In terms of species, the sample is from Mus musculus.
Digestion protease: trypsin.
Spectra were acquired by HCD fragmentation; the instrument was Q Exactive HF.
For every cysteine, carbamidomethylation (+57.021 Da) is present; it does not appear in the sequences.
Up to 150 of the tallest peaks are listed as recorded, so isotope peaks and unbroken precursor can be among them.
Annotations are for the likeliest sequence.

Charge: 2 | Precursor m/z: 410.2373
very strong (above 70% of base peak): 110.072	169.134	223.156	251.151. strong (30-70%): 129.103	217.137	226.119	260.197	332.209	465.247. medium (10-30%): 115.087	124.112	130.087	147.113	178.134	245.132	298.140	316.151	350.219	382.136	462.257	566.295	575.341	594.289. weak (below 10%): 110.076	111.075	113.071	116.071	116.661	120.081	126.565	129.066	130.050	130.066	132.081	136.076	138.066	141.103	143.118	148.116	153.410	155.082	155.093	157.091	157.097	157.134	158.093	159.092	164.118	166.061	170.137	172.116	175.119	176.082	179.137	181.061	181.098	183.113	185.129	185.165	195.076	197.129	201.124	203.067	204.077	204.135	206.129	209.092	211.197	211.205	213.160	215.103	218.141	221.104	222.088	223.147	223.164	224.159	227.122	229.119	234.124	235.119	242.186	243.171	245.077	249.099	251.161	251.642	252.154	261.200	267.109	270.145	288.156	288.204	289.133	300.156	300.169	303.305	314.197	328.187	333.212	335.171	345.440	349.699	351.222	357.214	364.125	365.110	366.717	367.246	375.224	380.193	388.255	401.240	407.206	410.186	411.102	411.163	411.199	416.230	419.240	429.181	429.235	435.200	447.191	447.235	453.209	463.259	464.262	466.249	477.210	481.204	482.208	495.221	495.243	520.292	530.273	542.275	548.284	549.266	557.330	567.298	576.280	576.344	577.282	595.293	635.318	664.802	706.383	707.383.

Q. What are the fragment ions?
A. 147.113 y1 | 260.197 y2 | 375.224 y3 | 462.257 y4 | 575.341 y5 | 706.383 y6 | 245.132 b2 | 129.103 y1-H2O | 130.087 y1-NH3 | 242.186 y2-H2O | 243.171 y2-NH3 | 357.214 y3-H2O | 557.330 y5-H2O | 217.137 a2 | 148.116 y1+i | 218.141 a2+i | 261.200 y2+i | 463.259 y4+i | 464.262 y4+2i | 576.344 y5+i | 707.383 y6+i

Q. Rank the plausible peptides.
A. LMISDIK - very high

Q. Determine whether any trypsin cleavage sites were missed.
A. It has none.